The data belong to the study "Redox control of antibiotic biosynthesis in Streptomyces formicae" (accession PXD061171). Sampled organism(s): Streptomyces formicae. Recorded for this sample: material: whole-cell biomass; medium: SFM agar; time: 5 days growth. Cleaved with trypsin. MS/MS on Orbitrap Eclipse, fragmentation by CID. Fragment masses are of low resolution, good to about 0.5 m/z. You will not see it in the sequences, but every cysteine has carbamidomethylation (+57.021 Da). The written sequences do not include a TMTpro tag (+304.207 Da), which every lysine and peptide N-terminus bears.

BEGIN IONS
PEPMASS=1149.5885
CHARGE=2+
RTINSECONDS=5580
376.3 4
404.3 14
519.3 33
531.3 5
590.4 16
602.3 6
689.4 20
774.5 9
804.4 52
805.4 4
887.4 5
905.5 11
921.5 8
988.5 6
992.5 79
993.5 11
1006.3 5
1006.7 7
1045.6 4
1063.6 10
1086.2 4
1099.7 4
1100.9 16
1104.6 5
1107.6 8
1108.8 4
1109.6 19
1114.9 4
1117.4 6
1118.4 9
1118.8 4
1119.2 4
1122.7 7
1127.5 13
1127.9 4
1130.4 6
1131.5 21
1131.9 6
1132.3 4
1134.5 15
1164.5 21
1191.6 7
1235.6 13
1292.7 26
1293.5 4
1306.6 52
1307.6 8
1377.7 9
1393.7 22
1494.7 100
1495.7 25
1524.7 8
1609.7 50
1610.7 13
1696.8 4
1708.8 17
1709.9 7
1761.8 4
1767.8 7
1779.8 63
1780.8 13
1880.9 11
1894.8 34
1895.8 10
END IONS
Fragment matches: 376.3 a1, 404.3 b1, 519.3 b2, 531.3 y4, 590.4 b3, 602.3 y5, 689.4 b4, 774.5 y7, 804.4 b5, 887.4 b6-H2O, 905.5 b6, 921.5 y8, 988.5 b7-H2O, 992.5 y9, 993.5 y9 isotope, 1006.7 b7, 1045.6 b8-H2O, 1063.6 b8, 1107.6 y10, 1134.5 b9, 1164.5 y11, 1191.6 b10, 1235.6 y12, 1292.7 y13, 1293.5 y13 isotope, 1306.6 b11, 1307.6 b11 isotope, 1377.7 b12, 1393.7 y14, 1494.7 y15, 1495.7 y15 isotope, 1524.7 b13, 1609.7 y16, 1610.7 y16 isotope, 1696.8 b15, 1708.8 y17, 1709.9 y17 isotope, 1761.8 y18-H2O, 1767.8 b16, 1779.8 y18, 1780.8 y18 isotope, 1880.9 b17, 1894.8 y19, 1895.8 y19 isotope
Possible identities: {"VDAVDTTGAGDAFTAALGWR": "99%"}
Modifications: only the fixed ones
Chemical formula: C95[13C]7H157N25[15N]2O33
Calculated mass: 2297.1613 Da
Precursor mass error: +0.5 ppm
Share of listed intensity explained: 85%
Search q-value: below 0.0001
Protein match: Ribokinase (rbsK, A0A291QIF6)
Neutral mass: 2297.162 Da
Stretches of unproven order: T14-A15, G18-R20